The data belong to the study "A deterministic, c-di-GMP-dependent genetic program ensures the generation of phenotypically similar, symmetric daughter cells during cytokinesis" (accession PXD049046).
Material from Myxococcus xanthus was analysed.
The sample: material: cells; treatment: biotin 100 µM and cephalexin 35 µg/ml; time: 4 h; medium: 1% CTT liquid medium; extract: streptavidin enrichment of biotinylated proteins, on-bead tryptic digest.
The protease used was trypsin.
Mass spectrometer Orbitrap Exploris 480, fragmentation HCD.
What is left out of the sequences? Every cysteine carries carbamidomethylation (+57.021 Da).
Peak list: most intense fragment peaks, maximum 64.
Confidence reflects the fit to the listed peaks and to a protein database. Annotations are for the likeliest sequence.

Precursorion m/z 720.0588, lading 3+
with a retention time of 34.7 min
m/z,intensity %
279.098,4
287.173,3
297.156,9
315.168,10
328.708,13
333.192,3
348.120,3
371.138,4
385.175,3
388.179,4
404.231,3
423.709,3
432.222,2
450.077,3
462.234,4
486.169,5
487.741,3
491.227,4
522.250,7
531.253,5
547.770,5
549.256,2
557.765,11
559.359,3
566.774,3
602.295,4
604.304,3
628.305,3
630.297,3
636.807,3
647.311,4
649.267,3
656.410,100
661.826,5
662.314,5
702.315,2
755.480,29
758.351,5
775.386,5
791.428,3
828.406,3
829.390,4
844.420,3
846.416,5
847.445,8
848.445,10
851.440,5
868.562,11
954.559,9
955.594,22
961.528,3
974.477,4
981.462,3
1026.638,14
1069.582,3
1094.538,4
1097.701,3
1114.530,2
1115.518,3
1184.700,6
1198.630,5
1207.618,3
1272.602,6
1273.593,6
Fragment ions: 287.17 = a3 | 297.16 = b3-H2O | 315.17 = b3 | 328.71 = y6²⁺ | 432.22 = int(VFNA) | 462.23 = b4 | 559.36 = y5 | 630.30 = b6-NH3 | 647.31 = b6 | 656.41 = y6 | 755.48 = y7 | 758.35 = b7-NH3 | 775.39 = b7 | 828.41 = b8-H2O | 829.39 = b8-NH3 | 846.42 = b8 | 868.56 = y8 | 955.59 = y9 | 974.48 = b9 | 1026.64 = y10 | 1114.53 = b11-H2O | 1115.52 = b11-NH3 | 1184.70 = y12 | 1272.60 = b13-H2O | 1273.59 = b13-NH3
Best match: NTVFNAQAQSAASLVPSLLAR
ID confidence: 99%
Elemental formula: C94H156N28O30
Theoretical neutral mass: 2157.1542 Da
Explained intensity: 63%
Bond coverage: 12 of 20
Neutral mass: 2157.155 Da